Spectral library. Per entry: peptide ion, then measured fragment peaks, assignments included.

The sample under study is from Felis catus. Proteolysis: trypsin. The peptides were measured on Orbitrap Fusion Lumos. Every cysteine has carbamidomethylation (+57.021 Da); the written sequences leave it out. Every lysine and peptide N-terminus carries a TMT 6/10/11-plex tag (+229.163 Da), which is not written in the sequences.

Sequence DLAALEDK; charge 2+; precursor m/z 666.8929
101.070	15	?
110.071	13	?
120.080	13	?
163.095	8	?
175.118	31	?
178.240	27	?
181.983	10	?
186.087	11	?
195.076	13	?
206.976	9	?
212.102	12	?
213.086	12	?
228.560	8	?
230.169	81	intact tag
235.020	8	?
240.097	14	?
241.081	15	?
249.184	10	?
254.372	10	?
273.212	17	?
297.117	11	?
305.493	9	?
309.497	9	?
315.129	17	?
321.901	10	?
345.196	47	b1
359.211	18	?
376.275	100	y1
397.789	9	?
430.283	11	a2
433.297	10	?
435.270	17	?
458.281	19	b2
489.359	16	?
491.304	23	y2
495.182	12	?
529.317	42	b3
600.354	40	b4
618.355	10	?
620.343	22	y3
639.357	28	?
640.365	30	?
648.810	10	?
657.818	31	?
657.885	11	parent-H2O++
713.436	16	b5
727.365	12	?
733.429	18	y4
802.415	13	?
803.426	25	?
804.469	15	y5
842.476	13	b6
856.544	12	?
875.501	28	y6
889.453	24	?
890.457	56	?
957.507	33	b7
988.586	27	y7
1072.540	15	?
1075.536	79	?
1103.604	14	?
1174.657	26	?
1175.658	72	?
1204.582	21	?
How sure: 99%

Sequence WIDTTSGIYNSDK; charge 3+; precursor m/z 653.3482
105.001	5	?
107.143	5	?
110.071	30	?
110.748	4	?
120.080	23	?
122.185	5	?
125.246	6	?
125.901	5	?
133.043	7	?
135.864	6	?
136.075	51	Imm-Y
136.206	6	?
147.835	6	?
175.119	8	?
178.238	37	?
186.087	7	?
193.455	6	?
230.170	67	intact tag
245.077	7	?
248.180	14	?
278.113	7	?
314.144	7	?
345.224	12	?
356.713	10	?
365.718	11	?
376.275	100	y1
401.829	9	?
473.328	33	?
489.361	16	?
491.302	14	y2
523.344	16	?
536.303	14	?
558.342	12	?
570.386	9	?
578.336	16	y3
618.319	16	?
638.333	15	?
644.357	16	b3
659.396	8	?
672.414	8	?
692.376	33	y4
724.977	9	?
730.433	13	?
747.424	10	?
755.369	9	?
820.443	9	?
822.437	10	?
846.455	10	b5
855.444	14	y5
933.488	9	b6
956.521	11	?
972.499	19	b7-H2O
990.508	56	b7
1072.507	11	?
1103.593	16	b8
1156.063	9	?
1200.373	9	?
1373.427	8	?
1424.746	9	?
1539.351	10	?
1552.294	10	?
How sure: 99%

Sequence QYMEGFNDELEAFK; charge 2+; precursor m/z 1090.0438
102.946	6	?
117.958	7	?
124.293	7	?
135.145	10	?
136.699	7	?
138.198	9	?
143.255	7	?
144.595	9	?
178.237	73	?
178.462	10	?
181.606	9	?
190.139	10	?
214.758	11	?
230.169	82	intact tag
276.328	11	?
358.228	53	b1
376.275	52	y1
409.820	13	?
473.328	100	?
490.622	13	?
493.298	13	a2
521.291	18	b2
523.342	13	y2
552.030	11	?
586.407	12	?
594.380	19	y3
621.231	12	?
652.327	19	b3
781.371	19	b4
920.440	12	?
985.670	13	?
How sure: 99%